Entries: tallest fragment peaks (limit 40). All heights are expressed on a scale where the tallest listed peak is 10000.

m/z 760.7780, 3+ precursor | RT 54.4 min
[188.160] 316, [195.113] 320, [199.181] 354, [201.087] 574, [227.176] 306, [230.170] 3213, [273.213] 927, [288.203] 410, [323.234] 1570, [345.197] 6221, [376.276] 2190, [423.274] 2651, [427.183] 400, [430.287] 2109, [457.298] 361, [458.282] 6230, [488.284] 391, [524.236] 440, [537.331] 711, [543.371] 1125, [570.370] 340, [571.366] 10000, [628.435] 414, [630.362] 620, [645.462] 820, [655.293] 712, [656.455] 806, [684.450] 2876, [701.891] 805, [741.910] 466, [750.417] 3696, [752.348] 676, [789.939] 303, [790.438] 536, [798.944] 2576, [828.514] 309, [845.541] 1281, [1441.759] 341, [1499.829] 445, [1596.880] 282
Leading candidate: (tmt)-DILIPPE(me)GELDAELRK(tmt), 0.85
Chemical formula: C97[13C]8H176N22[15N]2O31
Matched intensity: 94%
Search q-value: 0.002
Protein: Titin (Ttn, A2ASS6)
Residues: 21475-21490
Organism: Mus musculus
Order not fixed by the main ion series: G8-E9, L10-D11, A12-E13, L14-R15
Ions assigned: int. PP (195.113), int. IL-CO (199.181), int. E(me)G (201.087), int. IL (227.176), whole tag (230.170), y3^2 (323.234), b1 (345.197), y1 (376.276), y5^2 (423.274), int. PE(me)GE (427.183), a2 (430.287), b2 (458.282), int. PPE(me)GE (524.236), y7^2 (537.331), a3 (543.371), b3 (571.366), y3-NH3 (628.435), y9^2 (630.362), y3 (645.462), int. PE(me)GELD (655.293), a4 (656.455), b4 (684.450), y10^2 (701.891), y11-NH3^2 (741.910), y11^2 (750.417), y12-H2O^2 (789.939), y12-NH3^2 (790.438), y12^2 (798.944), y5-NH3 (828.514), y5 (845.541), y11 (1499.829), y12 (1596.880)

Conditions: Sampled organism(s): Mus musculus. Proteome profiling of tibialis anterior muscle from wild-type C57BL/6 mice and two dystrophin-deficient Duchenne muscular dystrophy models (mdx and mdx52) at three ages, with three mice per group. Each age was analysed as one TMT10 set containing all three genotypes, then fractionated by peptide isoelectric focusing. Experimental condition: strain: C57BL/6 background; material: tibialis anterior muscle; health: mixed: healthy and Duchenne muscular dystrophy models; time: 16 weeks of age; multiplexed genotypes: wild type, mdx, mdx52 (3 mice each); fraction: IEF fraction 33. Protein digestion was performed with trypsin. Fragment spectra were generated by HCD and measured on Q Exactive.